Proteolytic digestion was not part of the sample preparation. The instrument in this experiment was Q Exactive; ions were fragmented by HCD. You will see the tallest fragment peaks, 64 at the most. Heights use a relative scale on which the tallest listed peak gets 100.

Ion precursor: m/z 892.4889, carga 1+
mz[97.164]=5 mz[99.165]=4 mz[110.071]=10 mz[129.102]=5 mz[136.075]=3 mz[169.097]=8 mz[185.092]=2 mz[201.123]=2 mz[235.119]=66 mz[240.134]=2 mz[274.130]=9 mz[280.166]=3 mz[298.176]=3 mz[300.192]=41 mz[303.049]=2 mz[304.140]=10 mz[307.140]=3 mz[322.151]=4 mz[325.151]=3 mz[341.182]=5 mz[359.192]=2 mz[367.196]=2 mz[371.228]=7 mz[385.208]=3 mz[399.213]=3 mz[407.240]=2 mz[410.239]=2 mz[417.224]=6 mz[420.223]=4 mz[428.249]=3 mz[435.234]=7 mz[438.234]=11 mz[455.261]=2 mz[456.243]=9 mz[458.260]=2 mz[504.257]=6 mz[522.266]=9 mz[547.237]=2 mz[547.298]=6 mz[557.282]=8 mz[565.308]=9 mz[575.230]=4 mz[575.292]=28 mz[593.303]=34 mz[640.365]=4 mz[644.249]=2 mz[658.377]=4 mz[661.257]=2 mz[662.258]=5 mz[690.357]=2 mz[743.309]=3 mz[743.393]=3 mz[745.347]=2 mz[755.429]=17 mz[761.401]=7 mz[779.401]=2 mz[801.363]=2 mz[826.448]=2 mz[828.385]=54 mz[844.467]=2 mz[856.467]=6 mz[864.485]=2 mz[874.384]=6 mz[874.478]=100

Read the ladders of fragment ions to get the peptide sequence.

Taking the precursor at m/z 892.4889 with its charge of 1+, we get a neutral mass of 891.482 Da.

y ions, from the C-terminus, starting at water plus a proton (19.018):
y(n) 300.192: +281.174 = a gap that this step does not resolve
y(n) 371.228: +71.036 = A
y(n) 458.260: +87.032 = S
y(n) 658.377: +200.117 = a gap that fits L/I + S, or T + V (order open)
y(n) 755.429: +97.052 = P
From the last y ion to the whole peptide (MH+): 137.06 = H

For the b series, read from the N-terminus and start from a proton (1.007):
b2 235.119: +234.112 = a gap that fits A + Y, or F + S, or H + P (order open)
b3 322.151: +87.032 = S
b4 435.234: +113.083 = L/I
b5 522.266: +87.032 = S
b6 593.303: +71.037 = A
b7 690.357: +97.054 = P
b8 761.401: +71.044 = A
From the last b ion up to MH+ less water: 113.08 = L/I

Assigned peptide HPSLSAPAL, theoretical mass 891.481 Da. These steps cannot tell L from I.

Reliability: 0.99
Assignments: 110.071 immonium H, 169.097 int. AP, 185.092 int. PS, 201.123 int. SL, 235.119 b2, 240.134 int. APA, 280.166 int. PSL-H2O, 298.176 int. PSL, 300.192 y3, 322.151 b3, 359.192 int. SLSA, 371.228 y4, 385.208 int. PSLS, 407.240 a4, 417.224 b4-H2O, 435.234 b4, 456.243 int. PSLSA, 458.260 y5, 504.257 b5-H2O, 522.266 b5, 565.308 a6, 575.292 b6-H2O, 593.303 b6, 640.365 y7-H2O, 658.377 y7, 690.357 b7, 755.429 y8, 761.401 b8, 874.478 precursor-H2O